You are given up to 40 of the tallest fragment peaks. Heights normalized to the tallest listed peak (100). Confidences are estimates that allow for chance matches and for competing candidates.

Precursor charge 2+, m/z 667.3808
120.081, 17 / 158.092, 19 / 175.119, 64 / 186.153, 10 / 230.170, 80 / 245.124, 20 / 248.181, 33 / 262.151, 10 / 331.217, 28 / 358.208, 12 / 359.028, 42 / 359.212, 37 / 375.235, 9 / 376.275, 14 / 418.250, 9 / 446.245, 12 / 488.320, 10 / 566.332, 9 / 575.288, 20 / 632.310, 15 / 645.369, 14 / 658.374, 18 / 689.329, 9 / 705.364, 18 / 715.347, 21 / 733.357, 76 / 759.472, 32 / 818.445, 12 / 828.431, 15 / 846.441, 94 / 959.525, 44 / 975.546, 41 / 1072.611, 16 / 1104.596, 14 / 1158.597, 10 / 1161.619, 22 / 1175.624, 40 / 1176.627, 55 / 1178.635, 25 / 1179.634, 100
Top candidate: [+229.1629]-ESEGTLLLSR, probability 0.99
Elemental formula: C54[13C]4H101N14[15N]O20
Cleavages seen: 9 of 9
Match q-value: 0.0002
Source protein: Tudor and KH domain-containing protein (TDRKH, Q9Y2W6)
Position in protein: 163-172
Organism: Homo sapiens
Measured neutral mass: 1332.747 Da
Stretches of unproven order: none
Annotation: 175.119: y1, 262.151: y2, 375.235: y3, 488.320: y4, 759.472: y7, 975.546: y9, 359.212: b1, 446.245: b2, 575.288: b3, 632.310: b4, 733.357: b5, 846.441: b6, 959.525: b7, 1072.611: b8, 158.092: y1-NH3, 245.124: y2-NH3, 358.208: y3-NH3, 715.347: b5-H2O, 828.431: b6-H2O, 331.217: a1, 418.250: a2, 705.364: a5, 818.445: a6, 658.374: precursor-H2O²⁺, 230.170: tag ion

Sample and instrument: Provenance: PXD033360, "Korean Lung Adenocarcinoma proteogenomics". Sample source (organism): Homo sapiens. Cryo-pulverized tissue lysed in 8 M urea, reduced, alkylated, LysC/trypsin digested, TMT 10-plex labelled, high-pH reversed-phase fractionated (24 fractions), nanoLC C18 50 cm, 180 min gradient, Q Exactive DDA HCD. Recorded for this sample: material: lung tissue; clinical group: never-smoker lung adenocarcinoma without EGFR or ALK alteration; extract: tryptic peptides, high-pH reversed-phase fraction, global proteome; fraction: 1. For digestion, trypsin was used. The instrument was Q Exactive, and the fragmentation method was HCD.